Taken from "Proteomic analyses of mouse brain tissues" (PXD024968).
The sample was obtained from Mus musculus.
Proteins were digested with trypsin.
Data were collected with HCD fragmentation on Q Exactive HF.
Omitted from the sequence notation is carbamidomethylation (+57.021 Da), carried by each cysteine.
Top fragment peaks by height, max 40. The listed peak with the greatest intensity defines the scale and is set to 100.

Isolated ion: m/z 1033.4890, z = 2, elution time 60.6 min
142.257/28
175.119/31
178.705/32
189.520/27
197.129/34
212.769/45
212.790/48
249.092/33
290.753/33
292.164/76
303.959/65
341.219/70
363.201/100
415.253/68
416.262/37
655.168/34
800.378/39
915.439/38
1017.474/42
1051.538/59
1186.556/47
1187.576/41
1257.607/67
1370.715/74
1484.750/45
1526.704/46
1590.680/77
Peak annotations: {"b3": 363.201, "y14": 1590.680, "b2": 292.164, "b12": 1370.715, "b11": 1257.607, "b10": 1186.556, "b13": 1484.750, "y9": 1017.474, "b14 2+": 800.378, "b16-H2O 2+": 915.439}
Top hit: YKAISEELDHALNDM(ox)TSI (confident)
Modifications: oxidation on M15
Monoisotopic mass: 2064.9674 Da
Precursor error: -1.9 ppm
Matched intensity: 45%
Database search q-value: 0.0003
Source protein: Tropomyosin alpha-1 chain (Tpm1, P58771)
Species: Mus musculus
Order not fixed by the main ion series: Y1-K2, S5-D9, M15-I18